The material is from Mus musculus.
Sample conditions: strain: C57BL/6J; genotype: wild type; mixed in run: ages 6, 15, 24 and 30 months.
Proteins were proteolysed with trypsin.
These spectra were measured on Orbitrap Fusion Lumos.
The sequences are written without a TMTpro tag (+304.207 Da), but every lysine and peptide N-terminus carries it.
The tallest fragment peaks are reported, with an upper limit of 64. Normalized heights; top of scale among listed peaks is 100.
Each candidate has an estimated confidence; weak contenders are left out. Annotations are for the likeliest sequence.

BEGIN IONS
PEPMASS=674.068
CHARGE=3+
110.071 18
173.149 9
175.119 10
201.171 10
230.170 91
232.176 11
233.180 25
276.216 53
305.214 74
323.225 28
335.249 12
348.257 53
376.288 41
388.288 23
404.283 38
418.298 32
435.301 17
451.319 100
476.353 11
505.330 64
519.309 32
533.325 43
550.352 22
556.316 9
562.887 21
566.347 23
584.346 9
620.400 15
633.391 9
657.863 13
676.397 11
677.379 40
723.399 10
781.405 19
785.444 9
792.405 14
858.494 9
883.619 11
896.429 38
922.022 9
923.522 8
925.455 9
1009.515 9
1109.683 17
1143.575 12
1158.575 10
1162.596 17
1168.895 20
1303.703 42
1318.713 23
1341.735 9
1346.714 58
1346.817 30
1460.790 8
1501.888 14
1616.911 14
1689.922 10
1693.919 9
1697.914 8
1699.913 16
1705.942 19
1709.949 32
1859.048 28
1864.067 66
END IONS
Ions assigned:
y1: 451.32
y2: 883.62
y4²⁺: 562.89
y5²⁺: 620.40
y7: 1501.89
y8: 1616.91
b1: 404.28
b2: 519.31
b4: 781.41
b5: 896.43
b6: 1009.52
b8²⁺: 785.44
a1: 376.29
whole tag: 305.21
First choice: VDFDDIQKK, probability 99%
Mods: only the fixed ones
Molecular formula: C73[13C]21H153N15[15N]6O26
Intensity explained: 28%
Bonds covered: 7 of 8
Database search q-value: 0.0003
Taxon: Mus musculus
Residues whose order the peaks leave open: F3-D4